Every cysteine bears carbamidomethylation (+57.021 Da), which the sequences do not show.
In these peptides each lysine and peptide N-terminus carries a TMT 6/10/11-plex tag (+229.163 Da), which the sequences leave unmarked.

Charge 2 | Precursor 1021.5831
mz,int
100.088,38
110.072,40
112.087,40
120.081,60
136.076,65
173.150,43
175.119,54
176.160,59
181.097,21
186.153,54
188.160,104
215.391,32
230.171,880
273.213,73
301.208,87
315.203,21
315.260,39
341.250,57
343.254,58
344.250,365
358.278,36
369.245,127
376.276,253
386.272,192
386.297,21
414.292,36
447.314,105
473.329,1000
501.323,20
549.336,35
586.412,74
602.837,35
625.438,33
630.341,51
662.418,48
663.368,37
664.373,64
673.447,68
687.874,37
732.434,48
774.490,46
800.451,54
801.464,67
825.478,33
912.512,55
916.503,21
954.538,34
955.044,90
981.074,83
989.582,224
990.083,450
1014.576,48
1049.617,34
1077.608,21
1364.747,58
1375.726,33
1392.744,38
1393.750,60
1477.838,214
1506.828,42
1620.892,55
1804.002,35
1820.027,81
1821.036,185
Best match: RPM(ox)LYSFQTSLPK
Chance of being right: 99%
Modified residues: oxidation on M3
Calculated monoisotopic mass: 2041.1436 Da
Explained intensity: 54%
Bond coverage: 7 of 12
Protein: Carnitine O-palmitoyltransferase 1, muscle isoform (Cpt1b, Q924X2)
Species: Mus musculus
Observed mass: 2041.152 Da
Residues the ladder does not order: P2-S6, F7-Q8
Labelled peaks: y2 = 473.329; intact tag = 230.171; p-CH4SO++ isotope = 990.083; y1 = 376.276; p-CH4SO++ = 989.582; b1 = 386.272; y3 = 586.412; y4 = 673.447; immonium Y = 136.076; immonium F = 120.081; b10-CH4SO isotope = 1393.750; y5 = 774.490; immonium R-NH3 = 112.087; b10-CH4SO = 1392.744; a1 = 358.278; y7 = 1049.617

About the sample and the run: Derived from Mus musculus. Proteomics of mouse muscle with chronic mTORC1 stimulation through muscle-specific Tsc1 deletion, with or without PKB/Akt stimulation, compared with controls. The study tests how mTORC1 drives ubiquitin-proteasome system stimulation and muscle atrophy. Sample details: material: skeletal muscle. Enzyme used for proteolysis: trypsin. Data were collected on Q Exactive HF.